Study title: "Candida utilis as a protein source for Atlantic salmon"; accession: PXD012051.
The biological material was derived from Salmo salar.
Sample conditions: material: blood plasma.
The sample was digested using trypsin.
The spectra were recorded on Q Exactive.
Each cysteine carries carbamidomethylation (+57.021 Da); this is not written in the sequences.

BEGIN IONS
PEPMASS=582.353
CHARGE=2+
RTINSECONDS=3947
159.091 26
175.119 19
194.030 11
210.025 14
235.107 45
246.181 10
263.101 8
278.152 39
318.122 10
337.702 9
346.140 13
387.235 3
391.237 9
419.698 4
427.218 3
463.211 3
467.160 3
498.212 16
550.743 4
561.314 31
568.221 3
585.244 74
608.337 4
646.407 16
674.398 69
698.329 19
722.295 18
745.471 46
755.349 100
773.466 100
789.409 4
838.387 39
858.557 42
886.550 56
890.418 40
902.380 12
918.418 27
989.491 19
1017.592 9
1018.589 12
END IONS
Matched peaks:
278.152 → y2 +MK
391.237 → y3 +L
561.314 → b5
674.398 → b6 +L
337.702 → b6²⁺
773.466 → b7 +V
387.235 → b7²⁺
886.550 → b8 +L
1017.592 → b9 +M
646.407 → a6
745.471 → a7
858.557 → a8
1018.589 → b9 iso1
What it could be:
1) RVAAYLVLMK | very high
Modifications: none; Elemental formula: C54H94N14O12S; Calculated mass: 1162.6896 Da; Order not fixed by the main ion series: R1-Y5
Apparently also in the isolation window: DFM[Oxidation]GLSYCR [z=2] - y1 175.119, b2 263.101, b4 467.160, y3 498.212, y4 585.244, y5 698.329, y6 755.349, y7 902.380